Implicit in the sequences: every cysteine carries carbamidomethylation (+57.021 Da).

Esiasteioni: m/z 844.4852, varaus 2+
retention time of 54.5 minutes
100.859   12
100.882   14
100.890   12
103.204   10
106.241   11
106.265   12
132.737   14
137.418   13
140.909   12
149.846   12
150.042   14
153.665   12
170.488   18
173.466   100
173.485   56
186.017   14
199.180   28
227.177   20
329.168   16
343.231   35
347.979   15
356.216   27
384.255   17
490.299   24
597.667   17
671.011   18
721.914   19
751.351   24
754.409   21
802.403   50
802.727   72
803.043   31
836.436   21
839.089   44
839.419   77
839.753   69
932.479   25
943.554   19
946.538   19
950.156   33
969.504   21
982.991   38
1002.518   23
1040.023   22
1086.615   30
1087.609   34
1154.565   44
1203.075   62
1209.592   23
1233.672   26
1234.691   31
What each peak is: 343.231 (y3 +PVK), 1086.615 (y12), 1233.672 (y13 +F), 227.177 (b2 +LL), 356.216 (b3 +E), 199.180 (a2), 1087.609 (y12 isotope)
Assignment: LLEVFGSGTAALVSPVK, 90%
Modifications: none; Elemental formula: C78H130N18O23; Calculated monoisotopic mass: 1686.9556 Da; Error: +0.1 ppm; Cleavages seen: 5 of 16; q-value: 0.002; Protein: Branched-chain-amino-acid aminotransferase (eca39, B6K620); Location: 342-358; Measured neutral mass: 1686.956 Da

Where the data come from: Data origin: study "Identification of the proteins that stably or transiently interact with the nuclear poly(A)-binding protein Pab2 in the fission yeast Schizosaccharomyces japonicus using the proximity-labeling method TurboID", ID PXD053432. Sample from Schizosaccharomyces japonicus. The sample: material: vegetative cells; genotype: Pab2-TurboID fusion; treatment: bait: Pab2-TurboID proximity labeling; extract: streptavidin enrichment of biotinylated proteins. Digestion was done with trypsin. These are HCD spectra acquired on Orbitrap Fusion.